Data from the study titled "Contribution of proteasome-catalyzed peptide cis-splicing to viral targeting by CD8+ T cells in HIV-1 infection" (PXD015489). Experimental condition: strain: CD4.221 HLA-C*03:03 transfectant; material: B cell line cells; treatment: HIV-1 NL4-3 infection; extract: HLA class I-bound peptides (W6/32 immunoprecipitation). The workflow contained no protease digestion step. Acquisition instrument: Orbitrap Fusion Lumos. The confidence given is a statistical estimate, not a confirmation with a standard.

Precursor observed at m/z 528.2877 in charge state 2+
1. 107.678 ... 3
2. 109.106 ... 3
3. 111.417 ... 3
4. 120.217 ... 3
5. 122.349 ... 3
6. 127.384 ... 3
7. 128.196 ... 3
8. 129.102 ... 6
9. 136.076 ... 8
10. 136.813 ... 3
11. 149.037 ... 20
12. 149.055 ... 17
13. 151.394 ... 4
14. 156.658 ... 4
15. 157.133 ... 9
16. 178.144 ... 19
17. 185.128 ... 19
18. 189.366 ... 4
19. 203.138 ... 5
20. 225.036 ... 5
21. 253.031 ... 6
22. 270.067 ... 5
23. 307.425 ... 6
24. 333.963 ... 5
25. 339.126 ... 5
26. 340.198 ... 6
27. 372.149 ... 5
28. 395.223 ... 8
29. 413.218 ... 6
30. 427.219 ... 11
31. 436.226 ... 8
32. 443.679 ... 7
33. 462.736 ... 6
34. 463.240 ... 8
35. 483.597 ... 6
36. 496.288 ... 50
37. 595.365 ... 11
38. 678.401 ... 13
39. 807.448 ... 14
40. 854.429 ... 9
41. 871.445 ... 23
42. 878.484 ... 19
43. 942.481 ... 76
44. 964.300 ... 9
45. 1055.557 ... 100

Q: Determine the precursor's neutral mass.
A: From (m/z − 1.00728) × 2 we get 1054.561 Da.

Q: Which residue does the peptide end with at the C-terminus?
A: Leucine or isoleucine (L/I).

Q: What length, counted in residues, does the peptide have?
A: Residue count: 9.

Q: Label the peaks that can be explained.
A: 203.138 is y2, 340.198 is y3, 595.365 is y5, 871.445 is y7, 436.226 is y7++, 942.481 is y8, 185.128 is b2, 427.219 is b7++, 462.736 is b8++, 678.401 is y6-CH4SO, 807.448 is y7-CH4SO, 878.484 is y8-CH4SO, 157.133 is a2, 496.288 is parent-CH4SO++, 1055.557 is parent

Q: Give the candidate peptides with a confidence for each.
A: IAEM[Oxidation]VRHAL
Assignment confidence: near certain

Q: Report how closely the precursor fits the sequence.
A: Calculated m/z: 528.2870; error: +1.4 ppm.